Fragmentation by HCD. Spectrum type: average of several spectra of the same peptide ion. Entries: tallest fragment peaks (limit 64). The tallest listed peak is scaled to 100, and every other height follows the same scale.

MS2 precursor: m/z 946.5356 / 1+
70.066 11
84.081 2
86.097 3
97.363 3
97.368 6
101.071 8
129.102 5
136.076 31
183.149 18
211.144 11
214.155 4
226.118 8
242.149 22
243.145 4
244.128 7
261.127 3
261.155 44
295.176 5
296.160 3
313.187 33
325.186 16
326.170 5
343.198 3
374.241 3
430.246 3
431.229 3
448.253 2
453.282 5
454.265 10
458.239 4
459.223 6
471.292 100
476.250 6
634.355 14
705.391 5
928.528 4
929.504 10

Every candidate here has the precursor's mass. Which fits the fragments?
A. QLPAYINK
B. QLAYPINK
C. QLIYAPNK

B. Matching b and y ions: 4 for A, 8 for B and 3 for C.

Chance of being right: 99%
Marked peaks: immonium P = 70.066, immonium K-NH3 = 84.081, immonium L/I = 86.097, a1 = 101.071, y1-H2O = 129.102, immonium Y = 136.076, internal PI-CO = 183.149, internal PI = 211.144, a2 = 214.155, b2 = 242.149, y2-H2O = 243.145, internal YP = 261.127, y2 = 261.155, b3 = 313.187, internal PIN = 325.186, y3 = 374.241, a4 = 448.253, y4-H2O = 453.282, y4-NH3 = 454.265, b4-H2O = 458.239, b4-NH3 = 459.223, y4 = 471.292, b4 = 476.250, y5 = 634.355, y6 = 705.391, precursor-H2O = 928.528, precursor-NH3 = 929.504